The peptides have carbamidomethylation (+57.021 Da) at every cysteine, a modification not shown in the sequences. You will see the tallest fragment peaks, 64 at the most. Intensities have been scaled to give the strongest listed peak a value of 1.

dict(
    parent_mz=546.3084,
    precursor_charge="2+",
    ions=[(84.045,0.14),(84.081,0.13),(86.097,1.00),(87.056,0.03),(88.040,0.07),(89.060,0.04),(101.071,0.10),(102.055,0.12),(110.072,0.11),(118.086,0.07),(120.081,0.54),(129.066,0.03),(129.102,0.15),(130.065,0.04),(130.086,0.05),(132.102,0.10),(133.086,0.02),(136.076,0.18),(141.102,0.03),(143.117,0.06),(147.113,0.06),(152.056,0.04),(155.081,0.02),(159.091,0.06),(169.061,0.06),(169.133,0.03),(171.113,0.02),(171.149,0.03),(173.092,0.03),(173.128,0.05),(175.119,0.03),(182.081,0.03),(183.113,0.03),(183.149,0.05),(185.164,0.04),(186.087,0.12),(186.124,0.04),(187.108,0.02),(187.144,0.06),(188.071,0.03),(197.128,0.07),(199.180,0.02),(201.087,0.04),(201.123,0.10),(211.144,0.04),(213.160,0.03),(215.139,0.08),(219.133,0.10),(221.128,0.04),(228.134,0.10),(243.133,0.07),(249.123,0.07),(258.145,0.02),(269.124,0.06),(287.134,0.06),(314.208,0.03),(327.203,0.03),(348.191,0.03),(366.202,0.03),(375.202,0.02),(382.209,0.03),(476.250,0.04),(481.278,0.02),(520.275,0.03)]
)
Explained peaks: 84.045 imm Q-NH3; 86.097 imm L/I; 101.071 imm Q; 118.086 y1; 120.081 imm F; 169.061 b2-NH3; 185.164 int. LV-CO; 186.087 b2; 187.144 int. TL-CO; 197.128 int. TL-H2O; 201.123 y2-H2O; 213.160 int. LV; 215.139 int. TL; 219.133 y2; 221.128 int. FT-CO; 228.134 int. VQ; 249.123 int. FT; 269.124 b3-H2O; 287.134 b3; 314.208 int. TLV; 327.203 int. VVQ; 348.191 y3-H2O; 366.202 y3; 375.202 int. VQF; 382.209 b4-H2O; 476.250 y4-H2O; 481.278 b5-H2O
Proposed peptide: GQTLVVQFTV - confident, 98%
Mods: none; Elemental formula: C50H82N12O15; Monoisotopic mass: 1090.6023 Da; Mass error: -0.0 ppm; Intensity explained: 61%; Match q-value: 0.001; From protein: Calreticulin (Calr, P14211); Species: Mus musculus; Cleavage: one end was not made by the enzyme; Order not shown by the fragments: G1-Q2, L4-Q7

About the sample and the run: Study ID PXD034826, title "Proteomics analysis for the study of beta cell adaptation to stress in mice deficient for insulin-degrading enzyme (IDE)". The sample was sourced from Mus musculus. Islets (~100 per mouse) lysed in RIPA, ethanol-precipitated, reduced/alkylated (TCEP/CAA), trypsin digested; nanoLC on 50 cm C18 column, 180 min gradient, Q Exactive Plus, top-10 data-dependent HCD, triplicate injections. Experimental condition: strain: NOD; material: pancreatic islets. The proteins underwent trypsin digestion. Multiply charged fragments may be listed at their singly charged m/z, since the data were charge-deconvoluted.